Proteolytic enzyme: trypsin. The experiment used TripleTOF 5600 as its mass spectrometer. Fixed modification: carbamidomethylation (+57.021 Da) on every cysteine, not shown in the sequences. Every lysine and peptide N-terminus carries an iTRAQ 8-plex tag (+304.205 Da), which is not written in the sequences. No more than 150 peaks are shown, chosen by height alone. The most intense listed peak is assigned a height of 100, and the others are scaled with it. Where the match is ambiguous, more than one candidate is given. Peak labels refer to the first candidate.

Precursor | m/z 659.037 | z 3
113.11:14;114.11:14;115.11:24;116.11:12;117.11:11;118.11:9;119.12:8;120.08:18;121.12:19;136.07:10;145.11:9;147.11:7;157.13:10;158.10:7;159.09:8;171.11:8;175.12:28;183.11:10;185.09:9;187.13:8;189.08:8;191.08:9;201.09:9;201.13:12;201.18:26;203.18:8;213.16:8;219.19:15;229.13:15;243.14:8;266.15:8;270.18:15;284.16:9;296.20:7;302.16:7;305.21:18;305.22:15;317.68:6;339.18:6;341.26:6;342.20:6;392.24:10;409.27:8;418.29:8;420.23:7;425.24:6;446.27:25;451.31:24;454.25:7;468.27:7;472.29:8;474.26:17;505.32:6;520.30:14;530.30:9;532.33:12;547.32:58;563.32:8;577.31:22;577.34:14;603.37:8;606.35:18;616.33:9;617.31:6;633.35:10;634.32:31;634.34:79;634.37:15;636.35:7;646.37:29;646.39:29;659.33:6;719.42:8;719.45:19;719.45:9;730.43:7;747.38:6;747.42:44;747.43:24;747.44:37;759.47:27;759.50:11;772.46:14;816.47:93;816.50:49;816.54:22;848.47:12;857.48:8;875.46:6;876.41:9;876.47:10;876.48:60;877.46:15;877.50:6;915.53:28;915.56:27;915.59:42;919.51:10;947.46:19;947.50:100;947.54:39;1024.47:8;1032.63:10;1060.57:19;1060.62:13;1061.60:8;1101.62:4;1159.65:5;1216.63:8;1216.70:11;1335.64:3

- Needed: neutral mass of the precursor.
  1974.089 Da, from (m/z − 1.00728) × 3.

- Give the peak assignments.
  175.12 -> y1 +R, 446.27 -> y4 +TVA, 547.32 -> y5 +T, 646.39 -> y6 +V, 759.47 -> y7 +L, 816.50 -> y8 +G, 915.56 -> y9 +V, 392.24 -> b1 +S, 520.30 -> b2 +Q, 634.34 -> b4 +GG, 747.43 -> b5 +I, 876.48 -> b6 +E, 947.50 -> b7 +A, 1159.65 -> b9 +LV, 1216.70 -> b10 +G, 229.13 -> y2-NH3, 606.35 -> y12-NH3++, 719.42 -> y15-H2O++, 616.33 -> b4-H2O, 617.31 -> b4-NH3, 919.51 -> a7, 113.11 -> reporter, 114.11 -> reporter, 115.11 -> reporter, 116.11 -> reporter, 117.11 -> reporter, 118.11 -> reporter, 119.12 -> reporter, 121.12 -> reporter

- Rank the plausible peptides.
  SQGGIEALVGLVTTVAR (firm)